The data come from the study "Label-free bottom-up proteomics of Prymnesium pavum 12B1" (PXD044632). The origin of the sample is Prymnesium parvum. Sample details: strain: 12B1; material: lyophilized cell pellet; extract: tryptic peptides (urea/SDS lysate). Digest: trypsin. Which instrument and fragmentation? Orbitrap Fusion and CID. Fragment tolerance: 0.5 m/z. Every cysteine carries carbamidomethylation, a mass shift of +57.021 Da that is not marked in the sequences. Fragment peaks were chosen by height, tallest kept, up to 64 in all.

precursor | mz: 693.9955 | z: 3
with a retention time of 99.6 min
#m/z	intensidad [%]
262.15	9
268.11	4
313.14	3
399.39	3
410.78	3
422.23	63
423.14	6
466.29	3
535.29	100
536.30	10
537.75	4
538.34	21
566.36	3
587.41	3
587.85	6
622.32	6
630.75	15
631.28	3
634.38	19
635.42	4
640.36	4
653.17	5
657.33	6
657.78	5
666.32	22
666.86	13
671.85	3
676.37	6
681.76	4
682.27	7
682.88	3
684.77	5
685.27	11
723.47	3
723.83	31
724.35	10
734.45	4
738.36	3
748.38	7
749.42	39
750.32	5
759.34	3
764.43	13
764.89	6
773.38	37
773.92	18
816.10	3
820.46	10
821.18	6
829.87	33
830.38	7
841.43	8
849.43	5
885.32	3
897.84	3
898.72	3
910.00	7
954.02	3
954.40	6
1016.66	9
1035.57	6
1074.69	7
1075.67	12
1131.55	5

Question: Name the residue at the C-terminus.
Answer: R, arginine.

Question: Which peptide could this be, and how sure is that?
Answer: ATLLTTHFMDEADVLCSR
How sure: near certain, 99%

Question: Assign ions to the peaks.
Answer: 262.15 (y2+), 399.39 (b4+), 410.78 (y7++), 422.23 (y3+), 423.14 (y3+ M+1), 535.29 (y4+), 536.30 (y4+ M+1), 566.36 (b10++), 630.75 (b11++), 634.38 (y5+), 635.42 (y5+ M+1), 666.32 (b12++), 671.85 (y11++), 723.83 (b13++), 738.36 (b7+), 749.42 (y6+), 750.32 (y6+ M+1), 764.43 (b14-H2O++), 773.38 (b14++), 820.46 (y7+), 829.87 (b15++), 841.43 (y14++), 910.00 (b16++), 954.40 (y16++), 1016.66 (b9+), 1131.55 (b10+)

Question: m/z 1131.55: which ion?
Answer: m/z 1131.55 is b10+: the first 10 residues (ATLLTTHFMD), charge 1+.

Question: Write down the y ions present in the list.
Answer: y2, y3, y4, y5, y6, y7, y11, y14 and y16.